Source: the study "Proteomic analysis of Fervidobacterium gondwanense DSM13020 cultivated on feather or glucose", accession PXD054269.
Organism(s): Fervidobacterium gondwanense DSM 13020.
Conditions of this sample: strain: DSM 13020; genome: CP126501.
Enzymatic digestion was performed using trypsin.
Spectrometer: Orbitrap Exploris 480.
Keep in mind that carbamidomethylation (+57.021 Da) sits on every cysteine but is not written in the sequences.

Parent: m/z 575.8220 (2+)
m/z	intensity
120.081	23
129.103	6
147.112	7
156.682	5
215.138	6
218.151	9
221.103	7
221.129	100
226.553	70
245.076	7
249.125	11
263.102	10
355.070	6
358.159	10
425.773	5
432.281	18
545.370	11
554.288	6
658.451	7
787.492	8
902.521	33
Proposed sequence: TFDELITLAK
Assignment confidence: very strong, 99%
Modified residues: none; Elemental formula: C53H87N11O17; Monoisotopic mass: 1149.6281 Da; Organism: Fervidobacterium gondwanense; Precursor neutral mass: 1149.629 Da; Residues the ladder does not order: T1-F2, T7-L8
Fragment ions:
* 147.11 = y1 +K
* 218.15 = y2 +A
* 432.28 = y4 +TL
* 545.37 = y5 +I
* 658.45 = y6 +L
* 787.49 = y7 +E
* 902.52 = y8 +D
* 249.13 = b2 +TF
* 129.10 = y1-H2O
* 221.13 = a2
* 215.14 = internal IT
* 245.08 = internal DE
* 263.10 = internal FD
* 358.16 = internal DEL
* 120.08 = immonium F